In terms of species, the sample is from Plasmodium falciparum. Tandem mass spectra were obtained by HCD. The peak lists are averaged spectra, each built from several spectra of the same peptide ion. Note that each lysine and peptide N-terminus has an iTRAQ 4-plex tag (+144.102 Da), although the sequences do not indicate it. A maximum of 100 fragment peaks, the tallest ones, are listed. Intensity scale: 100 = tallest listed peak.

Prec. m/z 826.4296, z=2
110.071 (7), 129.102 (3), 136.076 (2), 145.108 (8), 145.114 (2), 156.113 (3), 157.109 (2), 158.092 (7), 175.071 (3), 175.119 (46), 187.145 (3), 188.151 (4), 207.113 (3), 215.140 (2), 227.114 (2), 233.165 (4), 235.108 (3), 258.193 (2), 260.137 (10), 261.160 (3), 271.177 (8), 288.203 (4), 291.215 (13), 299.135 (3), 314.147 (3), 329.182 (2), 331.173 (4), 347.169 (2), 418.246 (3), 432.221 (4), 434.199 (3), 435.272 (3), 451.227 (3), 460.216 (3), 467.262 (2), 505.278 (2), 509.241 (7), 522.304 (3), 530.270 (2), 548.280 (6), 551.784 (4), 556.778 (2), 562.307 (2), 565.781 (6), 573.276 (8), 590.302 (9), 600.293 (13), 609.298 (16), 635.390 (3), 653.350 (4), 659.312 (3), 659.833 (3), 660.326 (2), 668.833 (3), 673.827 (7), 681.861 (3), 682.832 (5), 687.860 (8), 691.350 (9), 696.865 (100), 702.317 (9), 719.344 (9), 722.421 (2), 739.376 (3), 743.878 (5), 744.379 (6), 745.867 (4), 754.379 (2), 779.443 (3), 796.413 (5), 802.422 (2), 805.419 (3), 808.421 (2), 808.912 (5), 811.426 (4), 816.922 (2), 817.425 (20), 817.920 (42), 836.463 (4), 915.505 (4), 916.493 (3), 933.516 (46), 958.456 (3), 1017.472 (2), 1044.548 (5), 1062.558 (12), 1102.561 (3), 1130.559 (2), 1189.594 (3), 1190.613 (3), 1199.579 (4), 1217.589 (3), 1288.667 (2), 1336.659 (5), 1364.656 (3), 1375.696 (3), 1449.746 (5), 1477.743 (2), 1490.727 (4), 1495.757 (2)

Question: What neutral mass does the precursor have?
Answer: The m/z less the proton mass (1.00728), all multiplied by 2, is 1650.845 Da.

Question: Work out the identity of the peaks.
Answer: 175.119 y1 +R | 288.203 y2 +L | 435.272 y3 +F | 522.304 y4 +S | 635.390 y5 +L | 722.421 y6 +S | 779.443 y7 +G | 836.463 y8 +G | 933.516 y9 +P | 467.262 y9++ | 1062.558 y10 +E | 653.350 y12++ +SR | 696.865 y13++ +S | 260.137 b1 +D | 347.169 b2 +S | 434.199 b3 +S | 590.302 b4 +R | 719.344 b5 +E | 1017.472 b9 | 509.241 b9++ | 1130.559 b10 +L | 565.781 b10++ | 1217.589 b11 +S | 609.298 b11++ | 1364.656 b12 +F | 682.832 b12++ | 1477.743 b13 +L | 739.376 b13++ | 157.109 y1-H2O | 158.092 y1-NH3 | 271.177 y2-NH3 | 418.246 y3-NH3 | 505.278 y4-NH3 | 915.505 y9-H2O | 916.493 y9-NH3 | 1044.548 y10-H2O | 1288.667 y12-NH3 | 1375.696 y13-NH3 | 687.860 y13-H2O++ | 573.276 b4-NH3 | 702.317 b5-NH3 | 556.778 b10-H2O++ | 1199.579 b11-H2O | 600.293 b11-H2O++ | 673.827 b12-H2O++ | 562.307 a4 | 691.350 a5 | 1102.561 a10 | 1189.594 a11 | 1336.659 a12 | 1449.746 a13 | 817.425 precursor-H2O++ | 817.920 precursor-NH3++ | 175.071 int. SS | 207.113 int. SF-CO | 233.165 int. FL-CO | 235.108 int. SF | 261.160 int. FL | 299.135 int. PGGS | 331.173 int. SSR | 460.216 int. SSRE | 145.108 tag ion | 1190.613 a11 13C

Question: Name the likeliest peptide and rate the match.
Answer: DSSREPGGSLSFLR, near certain

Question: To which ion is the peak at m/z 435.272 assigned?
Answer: m/z 435.272 is identified as y3, representing the last 3 residues (FLR), charge 1+.

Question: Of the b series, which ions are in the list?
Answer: b1, b2, b3, b4, b5, b9, b10, b11, b12 and b13.